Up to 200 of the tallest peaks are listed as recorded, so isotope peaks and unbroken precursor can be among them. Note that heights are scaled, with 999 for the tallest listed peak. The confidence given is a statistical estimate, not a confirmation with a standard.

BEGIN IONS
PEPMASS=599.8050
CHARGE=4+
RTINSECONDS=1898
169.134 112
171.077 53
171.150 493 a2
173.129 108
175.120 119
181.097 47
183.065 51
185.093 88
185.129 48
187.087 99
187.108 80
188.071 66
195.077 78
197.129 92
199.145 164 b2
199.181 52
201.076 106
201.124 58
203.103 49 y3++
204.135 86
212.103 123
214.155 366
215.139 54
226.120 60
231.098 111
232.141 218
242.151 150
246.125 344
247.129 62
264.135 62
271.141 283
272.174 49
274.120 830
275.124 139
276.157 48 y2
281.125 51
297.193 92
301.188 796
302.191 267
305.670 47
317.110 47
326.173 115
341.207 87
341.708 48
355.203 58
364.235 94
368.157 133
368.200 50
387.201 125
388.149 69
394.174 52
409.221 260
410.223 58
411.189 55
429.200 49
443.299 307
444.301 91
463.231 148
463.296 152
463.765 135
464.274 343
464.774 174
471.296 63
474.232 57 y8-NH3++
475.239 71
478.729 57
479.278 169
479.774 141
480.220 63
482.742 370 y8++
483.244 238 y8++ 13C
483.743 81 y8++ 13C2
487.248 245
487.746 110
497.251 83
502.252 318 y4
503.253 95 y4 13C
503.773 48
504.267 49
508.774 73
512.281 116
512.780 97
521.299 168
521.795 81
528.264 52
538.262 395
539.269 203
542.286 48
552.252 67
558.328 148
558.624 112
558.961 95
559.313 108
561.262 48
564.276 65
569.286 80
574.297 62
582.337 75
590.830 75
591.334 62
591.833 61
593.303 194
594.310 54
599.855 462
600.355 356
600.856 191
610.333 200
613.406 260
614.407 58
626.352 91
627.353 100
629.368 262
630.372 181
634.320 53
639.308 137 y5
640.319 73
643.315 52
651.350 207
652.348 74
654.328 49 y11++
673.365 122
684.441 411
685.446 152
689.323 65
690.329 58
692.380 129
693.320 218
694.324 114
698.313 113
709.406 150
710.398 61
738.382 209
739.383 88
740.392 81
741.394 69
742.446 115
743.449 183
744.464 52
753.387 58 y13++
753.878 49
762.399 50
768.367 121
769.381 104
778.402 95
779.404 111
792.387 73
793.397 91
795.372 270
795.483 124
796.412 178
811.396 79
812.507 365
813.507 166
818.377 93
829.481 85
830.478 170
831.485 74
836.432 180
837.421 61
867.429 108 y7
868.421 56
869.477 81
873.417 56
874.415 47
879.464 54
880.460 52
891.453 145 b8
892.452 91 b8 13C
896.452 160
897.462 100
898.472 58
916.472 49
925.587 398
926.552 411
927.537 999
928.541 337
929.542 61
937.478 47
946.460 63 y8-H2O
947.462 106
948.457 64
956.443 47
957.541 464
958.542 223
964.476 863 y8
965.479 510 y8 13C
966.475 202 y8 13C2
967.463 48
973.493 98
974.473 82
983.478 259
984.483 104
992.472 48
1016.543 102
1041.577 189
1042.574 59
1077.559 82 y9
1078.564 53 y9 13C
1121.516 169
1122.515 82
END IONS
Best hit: VVTEHPVEPTTELPVEHPEEK - very likely, 90%
PTMs: none; Molecular formula: C106H166N26O37; Monoisotopic mass: 2395.1907 Da; Precursor error: +0.1 ppm; Intensity explained: 15%; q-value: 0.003; Measured neutral mass: 2395.191 Da; Specificity: one end was not made by the enzyme

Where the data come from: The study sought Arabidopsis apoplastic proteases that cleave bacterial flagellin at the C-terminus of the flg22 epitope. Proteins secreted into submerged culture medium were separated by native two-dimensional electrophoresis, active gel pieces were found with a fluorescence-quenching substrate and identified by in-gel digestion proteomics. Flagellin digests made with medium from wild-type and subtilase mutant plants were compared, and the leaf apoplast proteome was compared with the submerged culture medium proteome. Sample details: organism: Arabidopsis thaliana; strain: Columbia; material: submerged culture medium; genotype: wild type; medium: B5 liquid medium with 1% sucrose; extract: Lys-C/trypsin digest. Protein digestion was performed with trypsin. Note that the data were acquired on Q Exactive with HCD fragmentation.